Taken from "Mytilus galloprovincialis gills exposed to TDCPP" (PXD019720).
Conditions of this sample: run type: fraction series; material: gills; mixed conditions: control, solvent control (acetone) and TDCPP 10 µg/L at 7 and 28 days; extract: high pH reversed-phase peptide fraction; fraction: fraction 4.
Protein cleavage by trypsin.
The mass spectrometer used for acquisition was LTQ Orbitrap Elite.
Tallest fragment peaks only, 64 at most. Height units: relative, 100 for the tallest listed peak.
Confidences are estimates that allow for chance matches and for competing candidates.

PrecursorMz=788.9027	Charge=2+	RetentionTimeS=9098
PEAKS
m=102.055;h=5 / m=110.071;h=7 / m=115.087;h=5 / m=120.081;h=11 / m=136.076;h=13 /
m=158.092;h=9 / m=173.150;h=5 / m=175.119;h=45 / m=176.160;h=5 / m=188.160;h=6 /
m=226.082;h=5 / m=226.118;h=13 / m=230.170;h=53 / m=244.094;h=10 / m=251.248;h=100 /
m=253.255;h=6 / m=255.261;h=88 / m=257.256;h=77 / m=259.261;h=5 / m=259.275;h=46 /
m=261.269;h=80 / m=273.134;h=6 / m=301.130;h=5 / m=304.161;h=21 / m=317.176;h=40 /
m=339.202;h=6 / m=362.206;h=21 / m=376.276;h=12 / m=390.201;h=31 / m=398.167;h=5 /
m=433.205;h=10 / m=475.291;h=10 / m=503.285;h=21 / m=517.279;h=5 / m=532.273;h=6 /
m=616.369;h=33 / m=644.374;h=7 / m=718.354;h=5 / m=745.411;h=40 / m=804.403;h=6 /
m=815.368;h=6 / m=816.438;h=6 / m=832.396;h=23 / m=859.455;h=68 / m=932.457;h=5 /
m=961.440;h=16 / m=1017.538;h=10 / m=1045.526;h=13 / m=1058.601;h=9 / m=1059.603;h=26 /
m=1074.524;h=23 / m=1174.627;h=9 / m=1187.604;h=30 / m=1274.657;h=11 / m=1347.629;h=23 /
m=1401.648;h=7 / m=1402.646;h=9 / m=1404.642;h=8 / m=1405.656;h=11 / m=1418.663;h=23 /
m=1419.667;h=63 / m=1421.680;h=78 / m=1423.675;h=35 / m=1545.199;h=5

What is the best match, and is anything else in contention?
(+229.16)-C(+57.02)LLENWVEER - 99%

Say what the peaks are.
E immonium	102.055
y1-NH3	158.092
y1	175.119
whole tag	230.170
y2	304.161
a1	362.206
b1	390.201
y3	433.205
a2	475.291
b2	503.285
y4	532.273
b3	616.369
y5	718.354
b4	745.411
y6-NH3	815.368
y6	832.396
b5	859.455
y7	961.440
a6	1017.538
b6	1045.526
y8	1074.524
y9	1187.604

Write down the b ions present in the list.
b1, b2, b3, b4, b5 and b6.

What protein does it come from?
Sperm-associated antigen 8 (MGAL_10B089814, A0A8B6HUQ2), residues 20 to 29.